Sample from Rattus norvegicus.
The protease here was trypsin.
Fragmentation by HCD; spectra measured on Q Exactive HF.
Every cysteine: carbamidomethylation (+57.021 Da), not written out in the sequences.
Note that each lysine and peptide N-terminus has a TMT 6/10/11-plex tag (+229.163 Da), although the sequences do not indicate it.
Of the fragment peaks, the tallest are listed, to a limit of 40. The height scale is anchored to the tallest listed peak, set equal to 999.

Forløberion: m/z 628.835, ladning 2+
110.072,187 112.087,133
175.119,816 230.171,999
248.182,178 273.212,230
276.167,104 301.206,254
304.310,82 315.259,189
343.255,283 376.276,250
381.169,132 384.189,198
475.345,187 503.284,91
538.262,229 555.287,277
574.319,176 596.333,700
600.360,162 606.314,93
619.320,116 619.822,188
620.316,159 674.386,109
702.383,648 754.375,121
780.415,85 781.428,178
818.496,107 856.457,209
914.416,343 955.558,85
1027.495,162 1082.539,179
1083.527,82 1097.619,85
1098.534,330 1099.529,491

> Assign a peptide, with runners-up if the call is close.
ICAQPGPER (prob. 0.99)

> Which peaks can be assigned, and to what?
112.087,imm. R-NH3
175.119,y1
230.171,tag ion
315.259,a1
343.255,b1
384.189,y3-NH3
503.284,b2
538.262,y5-NH3
555.287,y5
574.319,b3
619.822,parent-H2O++
620.316,parent-NH3++
674.386,a4
702.383,b4
754.375,y7
781.428,b5-H2O
856.457,b6
914.416,y8
1082.539,b8